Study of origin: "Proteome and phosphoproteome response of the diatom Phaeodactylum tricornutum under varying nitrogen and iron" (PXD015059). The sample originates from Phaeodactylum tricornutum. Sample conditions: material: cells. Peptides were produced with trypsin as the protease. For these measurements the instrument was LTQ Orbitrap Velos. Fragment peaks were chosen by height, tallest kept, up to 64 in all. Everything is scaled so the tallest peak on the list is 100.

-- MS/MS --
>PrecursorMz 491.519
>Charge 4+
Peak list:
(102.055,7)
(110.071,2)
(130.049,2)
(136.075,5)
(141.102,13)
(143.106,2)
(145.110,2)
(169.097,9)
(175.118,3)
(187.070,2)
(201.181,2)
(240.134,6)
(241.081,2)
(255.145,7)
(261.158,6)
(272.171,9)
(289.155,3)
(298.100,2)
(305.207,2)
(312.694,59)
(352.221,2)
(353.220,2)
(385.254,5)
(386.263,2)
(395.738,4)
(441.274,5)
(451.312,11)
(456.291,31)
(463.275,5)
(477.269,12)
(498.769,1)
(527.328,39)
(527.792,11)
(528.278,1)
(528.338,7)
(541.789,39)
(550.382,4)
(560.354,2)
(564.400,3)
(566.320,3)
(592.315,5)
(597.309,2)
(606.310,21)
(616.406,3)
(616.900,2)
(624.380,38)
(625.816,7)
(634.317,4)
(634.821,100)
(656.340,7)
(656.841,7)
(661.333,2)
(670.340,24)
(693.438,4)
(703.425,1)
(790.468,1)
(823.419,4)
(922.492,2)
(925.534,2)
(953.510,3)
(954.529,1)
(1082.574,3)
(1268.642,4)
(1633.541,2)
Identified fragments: 102.055: imm E; 136.075: imm Y; 141.102: int(AP-CO); 169.097: int(AP); 175.118: y1; 187.070: int(EG); 240.134: int(APA); 255.145: y2-NH3; 272.171: y2; 312.694: y6^2; 352.221: b3^2; 385.254: y3; 395.738: b4^2; 456.291: y4; 477.269: b5^2; 527.328: y5; 541.789: b6^2; 597.309: b7-H2O^2; 606.310: b7^2; 624.380: y6; 625.816: b8-H2O^2; 634.821: b8^2; 661.333: b9-H2O^2; 670.340: b9^2; 790.468: b4; 1082.574: b6; 1268.642: b8
Peptide call: (+304.21)-RIESYQ(+0.98)EGAPAAIPR
Match probability: 0.99
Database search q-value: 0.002 | Source protein: Carbonic anhydrase (CA, Q945G8) | Location: 225-239 | Observed mass: 1962.047 Da | Stretches of unproven order: R1-E3